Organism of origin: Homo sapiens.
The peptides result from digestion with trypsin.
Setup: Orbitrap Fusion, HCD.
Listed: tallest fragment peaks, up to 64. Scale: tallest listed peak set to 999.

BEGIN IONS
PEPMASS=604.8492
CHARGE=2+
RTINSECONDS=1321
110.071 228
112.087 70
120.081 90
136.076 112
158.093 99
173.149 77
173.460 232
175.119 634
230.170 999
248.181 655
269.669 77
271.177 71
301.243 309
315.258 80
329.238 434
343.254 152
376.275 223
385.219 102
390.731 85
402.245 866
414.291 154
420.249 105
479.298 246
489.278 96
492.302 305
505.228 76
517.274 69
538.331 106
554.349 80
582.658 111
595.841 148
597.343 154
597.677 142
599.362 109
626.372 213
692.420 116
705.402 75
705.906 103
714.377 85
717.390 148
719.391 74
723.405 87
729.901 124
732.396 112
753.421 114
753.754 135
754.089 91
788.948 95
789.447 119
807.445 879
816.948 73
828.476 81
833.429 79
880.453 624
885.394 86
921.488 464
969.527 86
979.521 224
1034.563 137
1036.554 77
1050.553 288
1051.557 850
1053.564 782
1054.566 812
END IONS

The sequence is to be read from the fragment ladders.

The precursor sits at m/z 604.8492 with charge 2+, so the neutral mass is 1207.684 Da.

Starting from water plus a proton (19.018), the y series reads from the C-terminus:
y1 175.119: +156.101 = R
y3 402.245: +227.126 = perhaps A + R, or L/I + N, or Q + V (order unknown)
y4 517.274: +115.029 = D
y6 717.390: +200.116 = perhaps L/I + S, or T + V (order unknown)
y7 880.453: +163.063 = Y
The last y ion falls 328.24 short of MH+, which corresponds to V with the terminal +229.16

For the b series, read from the N-terminus and start from a proton (1.007):
b1 329.238: +328.231 = V with the terminal +229.16
b2 492.302: +163.064 = Y
b4 692.420: +200.118 = perhaps L/I + S, or T + V (order unknown)
b5 807.445: +115.025 = D
b6 921.488: +114.043 = N
b7 1034.563: +113.075 = L/I
Mass difference, last b ion to MH+ minus H2O: 156.12 = R

Combined: (+229.16)-VY[200.118 Da]DNLR. These steps give only the mass of each gap. I and L are not distinguished.

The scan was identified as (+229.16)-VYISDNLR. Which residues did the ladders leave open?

200.118 = IS (calculated 200.116)
Peptide mass: 1207.676 Da (calculated).

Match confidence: probable, 90%
Identified fragments: 175.119 is y1+ +R, 402.245 is y3+ +NL, 517.274 is y4+ +D, 717.390 is y6+ +IS, 880.453 is y7+ +Y, 329.238 is b1+ +(+229.16)-V, 492.302 is b2+ +Y, 692.420 is b4+ +IS, 807.445 is b5+ +D, 921.488 is b6+ +N, 1034.563 is b7+ +L, 158.093 is y1-NH3+, 271.177 is y2-NH3+, 385.219 is y3-NH3+, 301.243 is a1+, 595.841 is p-H2O++, 112.087 is R-NH3 immonium, 136.076 is Y immonium, 230.170 is tag ion